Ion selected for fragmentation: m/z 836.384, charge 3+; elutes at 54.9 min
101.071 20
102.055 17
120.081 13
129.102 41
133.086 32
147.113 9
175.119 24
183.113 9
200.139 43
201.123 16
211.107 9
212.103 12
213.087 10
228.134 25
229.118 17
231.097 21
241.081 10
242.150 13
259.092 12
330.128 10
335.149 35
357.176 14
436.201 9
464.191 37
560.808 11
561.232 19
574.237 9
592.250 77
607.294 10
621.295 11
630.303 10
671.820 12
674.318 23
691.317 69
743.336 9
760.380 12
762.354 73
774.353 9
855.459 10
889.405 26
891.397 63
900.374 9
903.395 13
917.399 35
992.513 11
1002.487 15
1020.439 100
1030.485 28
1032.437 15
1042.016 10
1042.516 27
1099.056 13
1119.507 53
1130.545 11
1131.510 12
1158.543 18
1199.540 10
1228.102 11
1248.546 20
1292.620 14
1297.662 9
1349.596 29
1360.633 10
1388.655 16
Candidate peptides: {"KMDADLS[Formyl]QLQTEVEEAVQEC[Carbamidomethyl]R": "70%"}
Neutral mass: 2506.130 Da
Fragment assignments: imm Q 101.07 | imm E 102.06 | y1 175.12 | int(VQ-CO) 200.14 | int(DL-CO) 201.12 | int(TE-H2O) 213.09 | int(VQ) 228.13 | int(DL) 229.12 | int(TE) 231.10 | int(EE-H2O) 241.08 | int(QL) 242.15 | int(EE) 259.09 | int(EEA) 330.13 | y2 335.15 | int(LS[Formyl]Q) 357.18 | y3 464.19 | b5 561.23 | y4-H2O 574.24 | y4 592.25 | b11-H2O++ 621.30 | b11++ 630.30 | b6 674.32 | y5 691.32 | y6 762.35 | a8 889.41 | y7 891.40 | b8-NH3 900.37 | b8 917.40 | a9 1002.49 | y8 1020.44 | b9 1030.49 | y9 1119.51 | a10 1130.55 | b10 1158.54 | y10 1248.55 | y11 1349.60

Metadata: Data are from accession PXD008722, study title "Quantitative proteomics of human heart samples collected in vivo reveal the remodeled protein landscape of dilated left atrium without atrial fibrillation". Sample origin: Homo sapiens. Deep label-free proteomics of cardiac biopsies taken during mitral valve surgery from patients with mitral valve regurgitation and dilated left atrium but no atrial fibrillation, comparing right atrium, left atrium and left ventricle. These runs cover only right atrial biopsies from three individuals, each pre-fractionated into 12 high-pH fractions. Sample conditions: material: right atrium biopsy; clinical group: mitral valve regurgitation; fraction: 2. Cleavage enzyme: trypsin. The peptide ions were fragmented by HCD; the mass spectrometer was Q Exactive.